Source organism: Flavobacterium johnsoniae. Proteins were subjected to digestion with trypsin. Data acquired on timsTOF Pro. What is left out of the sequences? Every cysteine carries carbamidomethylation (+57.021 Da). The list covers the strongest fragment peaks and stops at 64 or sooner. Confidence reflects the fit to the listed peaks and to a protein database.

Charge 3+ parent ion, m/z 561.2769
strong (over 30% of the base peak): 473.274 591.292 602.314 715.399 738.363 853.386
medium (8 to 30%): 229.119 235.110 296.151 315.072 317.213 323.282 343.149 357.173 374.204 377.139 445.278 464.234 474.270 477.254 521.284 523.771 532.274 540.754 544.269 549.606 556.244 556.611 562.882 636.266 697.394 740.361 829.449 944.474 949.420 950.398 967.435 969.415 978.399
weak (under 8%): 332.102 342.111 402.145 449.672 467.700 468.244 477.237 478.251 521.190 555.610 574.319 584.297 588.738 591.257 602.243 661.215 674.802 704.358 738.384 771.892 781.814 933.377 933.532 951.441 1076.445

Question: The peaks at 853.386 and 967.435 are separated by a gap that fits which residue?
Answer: Spacing 114.049 -> asparagine (N), residue mass 114.043.

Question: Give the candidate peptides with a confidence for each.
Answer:
- KTSGVELNDFNCGLK: near certain, 99%

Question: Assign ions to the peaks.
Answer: 229.119 [internal-VE] | 296.151 [y5++] | 317.213 [y3] | 332.102 [internal-NCG] | 357.173 [b4-NH3] | 374.204 [b4] | 445.278 [a5] | 464.234 [b9-NH3++] | 473.274 [b5] | 477.254 [y4] | 540.754 [y9++] | 555.610 [prec-NH3+++] | 574.319 [a6] | 584.297 [b6-H2O] | 591.292 [y5] | 602.314 [b6] | 674.802 [b12-NH3++] | 697.394 [b7-H2O] | 715.399 [b7] | 738.363 [y6] | 829.449 [b8] | 853.386 [y7] | 944.474 [b9] | 949.420 [y8-H2O] | 950.398 [y8-NH3] | 967.435 [y8]

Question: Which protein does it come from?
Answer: Glycosyltransferase (BKM63_01930, A0A1J7CQZ4), residues 144 to 158; it is shared, with other genes numbering 1.

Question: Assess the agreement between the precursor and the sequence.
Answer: We calculate m/z 561.2786, so the error is -3.1 ppm.

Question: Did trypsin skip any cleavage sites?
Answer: Number missed: 1, directly after K1.